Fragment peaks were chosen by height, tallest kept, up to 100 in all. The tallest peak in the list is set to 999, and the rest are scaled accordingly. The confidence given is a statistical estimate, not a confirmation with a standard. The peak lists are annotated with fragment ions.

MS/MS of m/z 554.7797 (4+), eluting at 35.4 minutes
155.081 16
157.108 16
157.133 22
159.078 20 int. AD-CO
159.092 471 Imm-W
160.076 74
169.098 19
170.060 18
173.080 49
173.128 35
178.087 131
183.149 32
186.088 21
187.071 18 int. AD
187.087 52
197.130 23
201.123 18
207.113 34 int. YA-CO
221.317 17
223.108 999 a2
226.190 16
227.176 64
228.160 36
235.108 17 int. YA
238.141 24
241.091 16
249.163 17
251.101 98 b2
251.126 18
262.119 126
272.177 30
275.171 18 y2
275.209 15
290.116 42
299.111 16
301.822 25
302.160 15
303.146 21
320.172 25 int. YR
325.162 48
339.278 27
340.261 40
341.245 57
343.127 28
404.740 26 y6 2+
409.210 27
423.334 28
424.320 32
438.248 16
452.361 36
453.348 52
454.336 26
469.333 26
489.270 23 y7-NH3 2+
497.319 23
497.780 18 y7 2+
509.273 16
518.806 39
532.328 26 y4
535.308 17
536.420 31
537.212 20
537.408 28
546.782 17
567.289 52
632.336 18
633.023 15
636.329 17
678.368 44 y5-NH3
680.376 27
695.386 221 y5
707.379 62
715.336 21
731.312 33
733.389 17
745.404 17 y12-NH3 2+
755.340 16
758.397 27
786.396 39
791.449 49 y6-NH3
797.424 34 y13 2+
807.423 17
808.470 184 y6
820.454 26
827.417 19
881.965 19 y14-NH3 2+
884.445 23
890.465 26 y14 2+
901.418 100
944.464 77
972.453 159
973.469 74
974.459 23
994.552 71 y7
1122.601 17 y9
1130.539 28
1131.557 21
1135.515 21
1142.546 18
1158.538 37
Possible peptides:
#1 SYADWSRDLGAWLYRTQK, 0.99
Elemental formula: C101H146N28O29; Theoretical neutral mass: 2215.0811 Da; Mass error: +3.9 ppm; Intensity explained: 48%; From protein: ATP-binding protein (NITMOv2_0506, A0A0K2G8N2); Species: Nitrospira moscoviensis; Neutral mass: 2215.090 Da; Order taken from the database: S1-Y2, A3-D4, S6-L9, G10-A11, R15-T16, Q17-K18

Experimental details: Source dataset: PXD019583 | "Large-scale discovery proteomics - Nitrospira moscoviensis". Species sampled: Nitrospira moscoviensis. Proteins were subjected to digestion with trypsin. Tandem mass spectra were obtained on Q Exactive.